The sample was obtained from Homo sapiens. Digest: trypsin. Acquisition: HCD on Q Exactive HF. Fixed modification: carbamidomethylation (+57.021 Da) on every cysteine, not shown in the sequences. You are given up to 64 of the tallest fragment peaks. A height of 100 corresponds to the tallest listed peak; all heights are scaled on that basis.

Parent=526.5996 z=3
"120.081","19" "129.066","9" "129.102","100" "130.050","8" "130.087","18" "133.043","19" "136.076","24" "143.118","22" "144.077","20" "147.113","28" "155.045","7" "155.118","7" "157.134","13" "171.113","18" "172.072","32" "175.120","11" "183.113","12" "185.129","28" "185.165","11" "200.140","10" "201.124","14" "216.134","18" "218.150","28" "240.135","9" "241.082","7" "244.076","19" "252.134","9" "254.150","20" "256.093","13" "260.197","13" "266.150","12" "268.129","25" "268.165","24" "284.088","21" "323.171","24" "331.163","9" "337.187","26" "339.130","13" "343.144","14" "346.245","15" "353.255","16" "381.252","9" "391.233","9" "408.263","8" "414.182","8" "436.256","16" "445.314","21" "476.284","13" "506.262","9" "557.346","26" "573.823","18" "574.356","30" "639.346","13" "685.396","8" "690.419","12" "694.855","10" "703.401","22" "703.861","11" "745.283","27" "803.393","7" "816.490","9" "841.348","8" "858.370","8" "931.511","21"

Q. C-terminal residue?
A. Residue: lysine (K).

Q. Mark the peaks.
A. 147.113 -> y1 +K; 218.150 -> y2 +A; 346.245 -> y3 +K; 445.314 -> y4 +V; 574.356 -> y5 +E; 703.401 -> y6 +E; 816.490 -> y7 +L; 931.511 -> y8 +D; 573.823 -> y10 2+ +SK; 639.346 -> y11 2+ +M; 703.861 -> y12 2+ +E; 172.072 -> b1 +(carb)-Q; 129.102 -> y1-H2O; 130.087 -> y1-NH3; 200.140 -> y2-H2O; 201.124 -> y2-NH3; 685.396 -> y6-H2O; 694.855 -> y12-H2O 2+; 284.088 -> b2-NH3; 745.283 -> b6-NH3; 858.370 -> b7-NH3; 144.077 -> a1; 331.163 -> internal SKD

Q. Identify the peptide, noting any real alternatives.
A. (carb)-QEMSKDLEEVKAK 0.85

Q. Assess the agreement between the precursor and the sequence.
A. Calculated m/z 526.5995 implies an error of +0.2 ppm.